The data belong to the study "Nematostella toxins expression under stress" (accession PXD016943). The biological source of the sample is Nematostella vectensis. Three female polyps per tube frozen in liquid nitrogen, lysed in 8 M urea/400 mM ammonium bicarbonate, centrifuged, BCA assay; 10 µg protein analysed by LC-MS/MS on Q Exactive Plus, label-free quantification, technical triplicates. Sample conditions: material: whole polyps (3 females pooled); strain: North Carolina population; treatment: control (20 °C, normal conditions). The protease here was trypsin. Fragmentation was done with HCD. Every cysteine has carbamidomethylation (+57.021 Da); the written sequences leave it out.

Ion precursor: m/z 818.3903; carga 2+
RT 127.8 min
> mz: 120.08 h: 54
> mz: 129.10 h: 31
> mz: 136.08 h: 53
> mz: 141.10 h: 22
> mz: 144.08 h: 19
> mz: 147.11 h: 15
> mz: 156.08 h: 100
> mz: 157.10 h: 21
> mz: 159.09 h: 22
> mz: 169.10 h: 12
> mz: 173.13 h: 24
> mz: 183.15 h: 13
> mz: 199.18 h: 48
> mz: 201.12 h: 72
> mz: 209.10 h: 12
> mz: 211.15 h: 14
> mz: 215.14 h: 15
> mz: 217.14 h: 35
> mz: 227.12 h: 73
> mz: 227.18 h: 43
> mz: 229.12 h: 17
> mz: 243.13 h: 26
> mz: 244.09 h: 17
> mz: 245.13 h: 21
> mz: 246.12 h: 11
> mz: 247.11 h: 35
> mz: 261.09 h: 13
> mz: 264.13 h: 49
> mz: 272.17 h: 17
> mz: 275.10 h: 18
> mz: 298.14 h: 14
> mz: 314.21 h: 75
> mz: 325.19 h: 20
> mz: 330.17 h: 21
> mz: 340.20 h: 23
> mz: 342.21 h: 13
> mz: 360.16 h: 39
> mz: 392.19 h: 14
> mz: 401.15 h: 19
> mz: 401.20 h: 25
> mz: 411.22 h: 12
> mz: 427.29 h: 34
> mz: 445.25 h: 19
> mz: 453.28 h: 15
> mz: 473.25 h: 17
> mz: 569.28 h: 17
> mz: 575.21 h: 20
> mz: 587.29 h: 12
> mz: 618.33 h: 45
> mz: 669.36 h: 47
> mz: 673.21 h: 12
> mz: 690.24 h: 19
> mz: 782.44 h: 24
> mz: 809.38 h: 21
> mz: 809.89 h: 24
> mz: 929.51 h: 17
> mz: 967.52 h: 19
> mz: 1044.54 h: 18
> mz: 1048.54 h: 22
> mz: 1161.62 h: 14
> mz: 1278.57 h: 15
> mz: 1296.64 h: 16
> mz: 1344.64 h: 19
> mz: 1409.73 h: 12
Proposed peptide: QYGNEDFLSELIAH (99%)
Elemental formula: C73H106N18O25 | Matched intensity: 39% | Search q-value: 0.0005 | Protein match: T-complex protein 1 subunit theta (NEMVEDRAFT_v1g244189, A7SBU6) | Position in protein: 171-184 | Species: Nematostella vectensis | Measured neutral mass: 1634.766 Da | Peptide ends: one end was not made by the enzyme | Order taken from the database: Q1-Y2, G3-N4, S9-E10
Fragment annotation: 120.08 imm(F), 136.08 imm(Y), 156.08 y1+, 209.10 y2-H2O+, 227.12 y2+, 264.13 a2+, 275.10 b2-NH3+, 330.17 int. LSE, 340.20 y3+, 453.28 y4+, 575.21 b5-NH3+, 587.29 y10++, 669.36 y6+, 690.24 b6-NH3+, 782.44 y7+, 809.38 p-H2O++, 809.89 p-H2O++ isotope, 929.51 y8+, 1044.54 y9+, 1278.57 b11-H2O+, 1344.64 y12+